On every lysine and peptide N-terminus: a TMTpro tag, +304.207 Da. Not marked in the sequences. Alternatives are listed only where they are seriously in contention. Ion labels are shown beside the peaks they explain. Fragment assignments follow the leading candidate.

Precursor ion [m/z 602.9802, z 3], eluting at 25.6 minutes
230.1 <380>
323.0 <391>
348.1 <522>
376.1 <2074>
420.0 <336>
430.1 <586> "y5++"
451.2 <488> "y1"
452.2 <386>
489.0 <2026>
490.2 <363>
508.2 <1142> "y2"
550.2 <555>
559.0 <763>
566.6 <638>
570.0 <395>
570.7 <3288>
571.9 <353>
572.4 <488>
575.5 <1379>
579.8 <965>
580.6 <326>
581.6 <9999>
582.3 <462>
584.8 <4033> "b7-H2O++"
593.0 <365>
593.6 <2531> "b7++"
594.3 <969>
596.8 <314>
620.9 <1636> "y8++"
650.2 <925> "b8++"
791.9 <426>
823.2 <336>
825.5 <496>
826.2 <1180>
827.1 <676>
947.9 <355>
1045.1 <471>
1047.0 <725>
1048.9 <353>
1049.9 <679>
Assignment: M(ox)DHEDTHLGK
Confidence: 99%
Other candidates: n/a
Modified residues: oxidation on M1
Bonds covered: 5 of 9
Neutral mass: 1805.919 Da

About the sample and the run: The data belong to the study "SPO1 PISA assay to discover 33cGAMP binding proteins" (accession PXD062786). Derived from Bacillus phage SPO1. Sample details: material: phage-infected cell lysate; extract: soluble protein after heat treatment (PISA); multiplexed conditions: buffer control, 3′3′-cGAMP 200 µM, 3′3′-cGG 200 µM; heat gradient 48–58 °C. Cleaved with trypsin. Instrument: Orbitrap Eclipse (fragmentation by CID). Fragment tolerance: 0.5 m/z.